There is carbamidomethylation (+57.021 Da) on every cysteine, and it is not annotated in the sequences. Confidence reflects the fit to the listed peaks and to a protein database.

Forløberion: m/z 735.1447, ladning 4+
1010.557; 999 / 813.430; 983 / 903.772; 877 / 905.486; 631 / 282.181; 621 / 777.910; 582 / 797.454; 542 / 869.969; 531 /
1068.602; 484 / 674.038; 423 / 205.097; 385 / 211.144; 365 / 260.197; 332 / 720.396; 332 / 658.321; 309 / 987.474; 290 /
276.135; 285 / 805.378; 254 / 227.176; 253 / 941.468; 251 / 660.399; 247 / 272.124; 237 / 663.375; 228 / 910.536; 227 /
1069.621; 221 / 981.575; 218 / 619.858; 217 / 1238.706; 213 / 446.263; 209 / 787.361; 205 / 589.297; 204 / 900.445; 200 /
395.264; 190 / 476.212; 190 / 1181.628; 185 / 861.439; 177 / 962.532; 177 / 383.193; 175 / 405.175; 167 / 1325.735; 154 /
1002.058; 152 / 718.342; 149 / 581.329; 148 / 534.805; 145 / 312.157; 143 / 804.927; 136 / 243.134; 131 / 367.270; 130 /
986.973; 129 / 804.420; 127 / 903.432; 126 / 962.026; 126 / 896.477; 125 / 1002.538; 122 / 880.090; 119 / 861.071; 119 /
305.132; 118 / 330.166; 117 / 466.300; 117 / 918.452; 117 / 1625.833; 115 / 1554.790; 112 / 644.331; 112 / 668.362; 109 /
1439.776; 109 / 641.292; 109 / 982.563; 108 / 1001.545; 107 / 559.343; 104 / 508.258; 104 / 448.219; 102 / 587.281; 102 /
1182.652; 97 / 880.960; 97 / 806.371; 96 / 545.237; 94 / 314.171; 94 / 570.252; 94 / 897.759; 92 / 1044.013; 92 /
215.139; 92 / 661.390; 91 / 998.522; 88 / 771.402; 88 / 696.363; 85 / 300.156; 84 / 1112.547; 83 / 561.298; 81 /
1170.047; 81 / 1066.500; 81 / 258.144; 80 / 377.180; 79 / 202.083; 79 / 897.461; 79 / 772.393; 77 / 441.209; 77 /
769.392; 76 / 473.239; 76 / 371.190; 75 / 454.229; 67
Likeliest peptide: GFAEALESIPLALADNSGLSAIHTLGEIK
Probability: 99%
Also possible: none
Modified residues: none
Formula: C131H213N33O43
Precursor error: +0.1 ppm
Cleavages seen: 24 of 28
Protein match: T-complex protein 1 subunit epsilon (PSYICH_LOCUS14974, A0A9P0GH00)
Location: 451-479
Measured neutral mass: 2936.550 Da
Order not fixed by the main ion series: G1-F2, G18-L19, G26-E27, I28-K29
Peak assignments: 1010.557 = y(20)++; 813.430 = y(16)++; 905.486 = y(18)++; 282.181 = internal PLA; 777.910 = y(15)++; 797.454 = y(7)+; 869.969 = y(17)++; 1068.602 = y(10)+; 674.038 = y(20)+++; 205.097 = b(2)+; 211.144 = internal IP; 260.197 = y(2)+; 720.396 = y(14)++; 276.135 = b(3)+; 805.378 = b(8)+; 660.399 = y(6)+; 272.124 = internal AEA; 663.375 = y(13)++; 910.536 = y(8)+; 981.575 = y(9)+; 619.858 = y(12)++; 1238.706 = y(12)+; 446.263 = y(4)+; 787.361 = b(8)-H2O+; 589.297 = b(6)+; 900.445 = b(9)-H2O+; 395.264 = internal IPLA; 476.212 = b(5)+; 1181.628 = b(12)-H2O+; 962.532 = y(19)++ isotope; 405.175 = b(4)+; 1325.735 = y(13)+; 1002.058 = y(20)-NH3++; 718.342 = b(7)+; 581.329 = internal PLALAD; 534.805 = y(10)++; 312.157 = internal LES-H2O; 804.927 = y(16)-NH3++; 243.134 = internal LE; 804.420 = y(16)-H2O++; 962.026 = y(19)++; 896.477 = y(18)-H2O++; 330.166 = internal LES; 466.300 = internal PLALA; 918.452 = b(9)+; 1625.833 = y(16)+; 1554.790 = y(15)+; 1439.776 = y(14)+; 1001.545 = y(20)-H2O++; 559.343 = y(5)+; 448.219 = a(5)+; 314.171 = internal EAL; 215.139 = internal TL; 300.156 = internal LAD; 258.144 = internal SGL; 377.180 = a(4)+; 202.083 = internal NS; 769.392 = y(15)-NH3++; 371.190 = internal ALAD

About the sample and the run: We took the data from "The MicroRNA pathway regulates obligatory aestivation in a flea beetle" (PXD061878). The material is from Psylliodes chrysocephalus. Proteolysis: trypsin. Setup: Q Exactive, HCD.